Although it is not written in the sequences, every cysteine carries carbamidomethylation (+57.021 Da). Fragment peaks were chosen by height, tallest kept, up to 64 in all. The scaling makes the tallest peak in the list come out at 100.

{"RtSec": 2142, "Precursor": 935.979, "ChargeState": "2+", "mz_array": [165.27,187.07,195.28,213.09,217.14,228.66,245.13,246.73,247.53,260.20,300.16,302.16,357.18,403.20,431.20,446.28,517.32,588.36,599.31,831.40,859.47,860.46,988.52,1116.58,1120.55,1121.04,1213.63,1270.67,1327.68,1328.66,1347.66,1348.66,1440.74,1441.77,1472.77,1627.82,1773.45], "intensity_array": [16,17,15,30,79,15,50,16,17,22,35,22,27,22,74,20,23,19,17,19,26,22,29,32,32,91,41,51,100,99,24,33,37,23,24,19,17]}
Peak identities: 260.20 [y2] | 446.28 [y3] | 517.32 [y4] | 588.36 [y5] | 859.47 [y8] | 988.52 [y9] | 1116.58 [y10] | 1213.63 [y11] | 1270.67 [y12] | 1327.68 [y13] | 1440.74 [y14] | 245.13 [b2] | 302.16 [b3] | 431.20 [b4] | 217.14 [a2] | 403.20 [a4] | 187.07 [int. GE] | 300.16 [int. IGE] | 357.18 [int. GEIG]
Top candidate: MIGEIGGPQEAEAAAWIK 0.99
Mods: none
Theoretical neutral mass: 1869.9295 Da
Share of listed intensity explained: 58%
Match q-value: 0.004
Source protein: Succinate--CoA ligase [ADP-forming] subunit alpha (sucD, A0A1I3VVX0)
Organism: Methylocapsa palsarum
Neutral mass: 1869.943 Da
Termini: one end was not made by the enzyme
Order not fixed by the main ion series: M1-I2, A11-A13, I17-K18

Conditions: Species in the dataset: Methylocystis rosea SV97 and Methylocapsa palsarum. Recorded for this sample: strain: MG08; material: cells from filter culture. The digesting enzyme was trypsin. MS/MS on Orbitrap Exploris 480, fragmentation by HCD.